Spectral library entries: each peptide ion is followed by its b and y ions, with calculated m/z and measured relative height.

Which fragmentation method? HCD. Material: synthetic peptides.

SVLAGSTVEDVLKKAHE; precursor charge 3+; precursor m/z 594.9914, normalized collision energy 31
148.060 = 60 y1; 187.108 = 610 b2;
285.119 = 150 y2; 300.192 = 310 b3;
356.156 = 60 y3; 371.229 = 50 b4;
470.267 = 10 y8²⁺; 484.251 = 80 y4;
534.788 = 40 y9²⁺; 584.322 = 80 y10²⁺;
612.346 = 90 y5; 634.846 = 100 y11²⁺;
678.362 = 140 y12²⁺; 706.873 = 1000 y13²⁺;
725.430 = 160 y6; 742.391 = 1000 y14²⁺;
798.933 = 950 y15²⁺; 824.499 = 60 y7;
939.526 = 70 y8; 1068.568 = 100 y9;
1167.637 = 30 y10; 1412.738 = 10 y13

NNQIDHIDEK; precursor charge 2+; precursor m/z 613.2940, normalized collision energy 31
147.113 = 394 y1; 229.093 = 542 b2;
276.155 = 1000 y2; 357.152 = 521 b3;
391.182 = 404 y3; 470.236 = 85 b4;
499.251 = 43 y8²⁺; 504.266 = 223 y4;
556.273 = 245 y9²⁺; 585.263 = 64 b5;
641.325 = 627 y5; 722.322 = 223 b6;
756.352 = 894 y6; 835.406 = 149 b7;
869.436 = 851 y7; 950.433 = 596 b8;
997.495 = 309 y8; 1079.475 = 106 b9

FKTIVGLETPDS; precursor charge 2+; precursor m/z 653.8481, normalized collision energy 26
106.050 = 10 y1; 221.077 = 20 y2;
276.171 = 90 b2; 318.130 = 1000 y3;
377.218 = 30 b3; 419.177 = 200 y4;
490.302 = 70 b4; 495.287 = 20 b9²⁺;
548.220 = 50 y5; 589.371 = 210 b5;
601.327 = 70 b11²⁺; 646.392 = 30 b6;
661.304 = 10 y6; 718.325 = 120 y7;
759.476 = 100 b7; 817.394 = 60 y8;
888.519 = 100 b8; 989.567 = 260 b9;
1031.526 = 10 y10

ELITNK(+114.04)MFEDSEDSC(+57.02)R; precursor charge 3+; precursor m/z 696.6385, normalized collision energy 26
175.119 = 90 y1; 243.134 = 570 b2;
335.150 = 50 y2; 356.218 = 100 b3;
377.145 = 80 y6²⁺; 422.182 = 290 y3;
457.266 = 30 b4; 499.180 = 40 y8²⁺;
537.209 = 490 y4; 546.281 = 40 b8²⁺;
571.309 = 80 b5; 572.714 = 90 y9²⁺;
638.234 = 40 y10²⁺; 666.251 = 290 y5;
753.283 = 470 y6; 759.303 = 290 y11²⁺;
813.446 = 50 b6; 816.325 = 390 y12²⁺;
866.849 = 1000 y13²⁺; 868.310 = 860 y7;
923.391 = 690 y14²⁺; 944.487 = 70 b7;
997.353 = 520 y8; 1144.421 = 420 y9;
1220.598 = 90 b9; 1275.462 = 180 y10

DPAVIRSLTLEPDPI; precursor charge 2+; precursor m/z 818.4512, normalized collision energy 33
213.087 = 90 b2; 229.155 = 1000 y2;
284.124 = 70 b3; 344.182 = 90 y3;
383.193 = 30 b4; 441.234 = 150 y4;
477.274 = 10 b9²⁺; 570.277 = 20 y5;
652.378 = 20 b6; 852.494 = 40 b8;
953.541 = 50 b9; 1066.625 = 100 b10;
1140.626 = 10 y10; 1195.668 = 330 b11;
1253.710 = 30 y11; 1292.721 = 120 b12;
1407.748 = 180 b13

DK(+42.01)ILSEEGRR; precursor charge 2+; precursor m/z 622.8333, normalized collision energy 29
175.119 = 140 y1; 286.140 = 340 b2;
388.242 = 60 y3; 399.224 = 220 b3;
423.725 = 40 y7²⁺; 480.267 = 60 y8²⁺;
512.308 = 40 b4; 517.284 = 70 y4;
565.320 = 1000 y9²⁺; 646.327 = 30 y5;
733.359 = 70 y6; 846.443 = 90 y7;
959.527 = 50 y8; 1070.548 = 90 b9